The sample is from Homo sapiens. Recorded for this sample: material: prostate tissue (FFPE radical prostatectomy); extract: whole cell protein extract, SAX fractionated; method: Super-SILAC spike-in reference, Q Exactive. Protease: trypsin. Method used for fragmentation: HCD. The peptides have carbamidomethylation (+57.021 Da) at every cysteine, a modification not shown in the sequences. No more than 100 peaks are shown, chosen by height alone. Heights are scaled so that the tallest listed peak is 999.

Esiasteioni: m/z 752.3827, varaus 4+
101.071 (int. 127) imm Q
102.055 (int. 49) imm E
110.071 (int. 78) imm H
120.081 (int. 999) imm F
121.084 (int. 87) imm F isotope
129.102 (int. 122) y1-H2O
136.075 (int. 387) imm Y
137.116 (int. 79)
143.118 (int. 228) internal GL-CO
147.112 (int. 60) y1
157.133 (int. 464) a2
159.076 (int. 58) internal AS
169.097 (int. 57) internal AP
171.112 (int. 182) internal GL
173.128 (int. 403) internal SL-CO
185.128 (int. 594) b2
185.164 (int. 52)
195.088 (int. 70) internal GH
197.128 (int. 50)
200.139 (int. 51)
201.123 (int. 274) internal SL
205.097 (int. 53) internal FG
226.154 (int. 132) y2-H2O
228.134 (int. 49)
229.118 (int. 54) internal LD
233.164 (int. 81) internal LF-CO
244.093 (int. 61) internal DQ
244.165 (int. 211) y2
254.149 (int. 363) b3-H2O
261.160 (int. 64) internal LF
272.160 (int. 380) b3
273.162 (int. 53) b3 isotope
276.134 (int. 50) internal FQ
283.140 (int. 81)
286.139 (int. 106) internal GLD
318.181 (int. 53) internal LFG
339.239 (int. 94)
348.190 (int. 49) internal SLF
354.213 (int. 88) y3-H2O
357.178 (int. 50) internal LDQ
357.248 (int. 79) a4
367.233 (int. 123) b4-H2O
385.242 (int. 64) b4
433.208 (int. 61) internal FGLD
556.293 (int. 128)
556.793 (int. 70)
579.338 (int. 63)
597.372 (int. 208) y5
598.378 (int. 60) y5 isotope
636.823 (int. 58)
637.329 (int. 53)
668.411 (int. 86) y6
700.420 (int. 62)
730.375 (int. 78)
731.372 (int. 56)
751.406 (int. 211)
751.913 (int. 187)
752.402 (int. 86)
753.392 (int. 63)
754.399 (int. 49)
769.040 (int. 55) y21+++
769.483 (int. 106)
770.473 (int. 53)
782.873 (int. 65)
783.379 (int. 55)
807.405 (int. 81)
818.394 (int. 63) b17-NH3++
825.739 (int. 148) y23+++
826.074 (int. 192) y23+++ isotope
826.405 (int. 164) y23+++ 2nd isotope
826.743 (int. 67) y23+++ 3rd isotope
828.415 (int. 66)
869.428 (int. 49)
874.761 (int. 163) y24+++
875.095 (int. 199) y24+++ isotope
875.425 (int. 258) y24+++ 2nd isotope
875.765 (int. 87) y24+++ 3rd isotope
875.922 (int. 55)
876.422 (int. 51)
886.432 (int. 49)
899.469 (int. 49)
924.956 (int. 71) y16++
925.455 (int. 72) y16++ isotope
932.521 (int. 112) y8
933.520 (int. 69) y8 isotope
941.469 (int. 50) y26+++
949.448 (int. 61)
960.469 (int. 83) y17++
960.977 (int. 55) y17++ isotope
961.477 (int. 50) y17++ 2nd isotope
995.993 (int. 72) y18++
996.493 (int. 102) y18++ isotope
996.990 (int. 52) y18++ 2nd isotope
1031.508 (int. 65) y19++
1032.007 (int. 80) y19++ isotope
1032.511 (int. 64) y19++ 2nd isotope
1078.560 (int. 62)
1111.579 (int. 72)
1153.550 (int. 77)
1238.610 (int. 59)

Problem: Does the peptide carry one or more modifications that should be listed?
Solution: Modifications to report: none.

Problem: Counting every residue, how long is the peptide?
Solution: Residues: 28.

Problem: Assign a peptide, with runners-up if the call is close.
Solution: {"LASLFGLDQAAAGHGNEFFQYTAPKQPK": "firm, 99%"}

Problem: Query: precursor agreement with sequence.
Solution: Referenced to the computed m/z of 752.3832, the error is -0.6 ppm.